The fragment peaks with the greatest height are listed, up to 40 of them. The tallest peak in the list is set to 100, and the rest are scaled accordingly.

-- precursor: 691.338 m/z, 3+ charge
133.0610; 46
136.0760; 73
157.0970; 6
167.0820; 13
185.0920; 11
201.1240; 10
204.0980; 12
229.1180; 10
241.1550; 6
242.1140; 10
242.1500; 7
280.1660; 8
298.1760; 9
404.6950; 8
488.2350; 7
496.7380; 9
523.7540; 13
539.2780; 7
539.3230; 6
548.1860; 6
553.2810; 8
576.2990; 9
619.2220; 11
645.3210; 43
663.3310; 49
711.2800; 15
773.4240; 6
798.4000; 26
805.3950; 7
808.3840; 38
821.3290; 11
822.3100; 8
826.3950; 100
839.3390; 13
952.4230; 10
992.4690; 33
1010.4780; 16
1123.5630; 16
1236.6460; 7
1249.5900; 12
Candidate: VELGAYDAEHDLILENDR (prob. 60%)
Observed mass: 2070.992 Da
Ions assigned: 229.12 is b2; 201.12 is a2; 136.08 is imm Y

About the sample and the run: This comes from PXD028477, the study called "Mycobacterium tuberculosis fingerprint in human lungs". The study covers Homo sapiens and Mycobacterium tuberculosis H37Rv. Recorded for this sample: material: exhaled breath condensate; extract: total protein, trypsin digest. The protein sample was treated with trypsin for digestion. Measured on Q Exactive HF-X.